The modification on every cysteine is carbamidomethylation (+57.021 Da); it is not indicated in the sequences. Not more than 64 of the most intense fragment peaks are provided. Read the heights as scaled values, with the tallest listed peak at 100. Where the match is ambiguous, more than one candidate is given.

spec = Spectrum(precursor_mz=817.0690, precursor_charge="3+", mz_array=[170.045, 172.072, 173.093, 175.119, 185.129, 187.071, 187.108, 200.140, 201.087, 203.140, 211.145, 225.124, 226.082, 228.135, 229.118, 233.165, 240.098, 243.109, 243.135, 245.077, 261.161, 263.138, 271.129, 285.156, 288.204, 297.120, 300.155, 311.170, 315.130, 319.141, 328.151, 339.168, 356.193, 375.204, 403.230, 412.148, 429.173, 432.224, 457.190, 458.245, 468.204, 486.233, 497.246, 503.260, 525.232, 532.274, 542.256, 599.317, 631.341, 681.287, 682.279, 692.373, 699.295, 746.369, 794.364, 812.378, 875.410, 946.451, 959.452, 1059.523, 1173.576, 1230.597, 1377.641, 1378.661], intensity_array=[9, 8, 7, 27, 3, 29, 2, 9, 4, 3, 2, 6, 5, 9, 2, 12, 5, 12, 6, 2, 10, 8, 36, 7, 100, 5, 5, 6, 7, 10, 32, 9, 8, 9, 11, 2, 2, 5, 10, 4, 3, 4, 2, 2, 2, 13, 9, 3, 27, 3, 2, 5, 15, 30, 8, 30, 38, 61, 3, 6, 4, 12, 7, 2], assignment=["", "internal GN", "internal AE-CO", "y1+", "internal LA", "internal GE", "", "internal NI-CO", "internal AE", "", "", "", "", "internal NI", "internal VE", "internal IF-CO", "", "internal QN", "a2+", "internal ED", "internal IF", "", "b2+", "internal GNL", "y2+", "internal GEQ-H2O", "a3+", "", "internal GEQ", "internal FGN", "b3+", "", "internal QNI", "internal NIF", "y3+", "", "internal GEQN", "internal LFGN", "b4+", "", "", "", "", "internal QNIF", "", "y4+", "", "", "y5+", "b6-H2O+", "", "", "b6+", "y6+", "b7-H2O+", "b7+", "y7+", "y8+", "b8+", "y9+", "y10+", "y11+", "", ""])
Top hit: (+27.99)-EIGEQNIFLFGNLAEDVEDIR
Certainty: 0.85
PTMs: formylation on the N-terminus; Elemental formula: C108H165N27O38; Monoisotopic mass: 2448.1809 Da; Precursor mass error: +1.7 ppm; Cleavages seen: 17 of 20; Source protein: Alpha-1,4 glucan phosphorylase (SMACR_09126, A0A8S8ZGG3); Protein positions: 757-777

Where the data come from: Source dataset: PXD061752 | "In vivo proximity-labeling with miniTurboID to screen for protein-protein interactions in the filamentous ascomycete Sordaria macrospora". Sample from Sordaria macrospora. Mycelium grown 3 days in BMM, biotin pulse; lysis, Strep-Tactin affinity capture of biotinylated proteins, SDS-PAGE, in-gel trypsin digestion, C18 StageTips; nanoLC C18 on Q Exactive HF, data-dependent top10 HCD; MaxQuant LFQ. The sample: material: mycelium, biotin affinity-enriched proteins; medium: Biomalt maize medium. The protein sample was treated with trypsin for digestion. Source instrument: Q Exactive HF. Fragments with a clear isotope pattern were recalculated as singly charged ions.